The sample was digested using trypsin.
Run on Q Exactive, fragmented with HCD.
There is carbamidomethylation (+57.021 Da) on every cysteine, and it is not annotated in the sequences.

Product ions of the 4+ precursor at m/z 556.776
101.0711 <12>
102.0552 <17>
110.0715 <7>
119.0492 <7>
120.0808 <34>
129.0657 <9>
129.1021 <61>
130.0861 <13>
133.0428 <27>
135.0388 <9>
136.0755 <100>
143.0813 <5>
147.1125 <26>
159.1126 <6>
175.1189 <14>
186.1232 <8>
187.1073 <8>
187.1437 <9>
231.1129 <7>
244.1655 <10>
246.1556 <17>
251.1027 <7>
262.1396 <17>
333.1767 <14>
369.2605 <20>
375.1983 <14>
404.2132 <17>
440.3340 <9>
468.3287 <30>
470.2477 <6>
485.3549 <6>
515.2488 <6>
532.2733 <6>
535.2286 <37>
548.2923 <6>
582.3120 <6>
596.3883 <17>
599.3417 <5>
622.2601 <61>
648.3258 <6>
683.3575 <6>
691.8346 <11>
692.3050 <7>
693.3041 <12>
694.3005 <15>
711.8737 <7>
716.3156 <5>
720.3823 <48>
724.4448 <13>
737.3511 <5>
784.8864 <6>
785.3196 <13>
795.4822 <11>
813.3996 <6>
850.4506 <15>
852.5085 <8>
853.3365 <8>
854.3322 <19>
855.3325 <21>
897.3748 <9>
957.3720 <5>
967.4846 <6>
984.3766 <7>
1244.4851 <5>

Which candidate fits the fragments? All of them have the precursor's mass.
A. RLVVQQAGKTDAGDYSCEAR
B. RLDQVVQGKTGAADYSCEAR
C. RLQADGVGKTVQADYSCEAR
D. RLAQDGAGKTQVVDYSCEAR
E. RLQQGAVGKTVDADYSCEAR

Best fit: A
The b and y ion matches total 15 for A, 8 for B, 7 for C, 7 for D and 7 for E.

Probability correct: 99%
Assignments: imm(Q) = 101.0711, imm(E) = 102.0552, internal AG = 129.0657, imm(C(cam)) = 133.0428, imm(Y) = 136.0755, y(1) = 175.1189, internal GK = 186.1232, y(2) = 246.1556, internal YS = 251.1027, b(3) = 369.2605, y(3) = 375.1983, a(4) = 440.3340, b(4) = 468.3287, y(4) = 535.2286, b(5) = 596.3883, y(5) = 622.2601, b(14)-NH3^2 = 711.8737, b(14)^2 = 720.3823, b(6) = 724.4448, y(6) = 785.3196, b(7) = 795.4822, b(8) = 852.5085, y(8) = 957.3720, y(11) = 1244.4851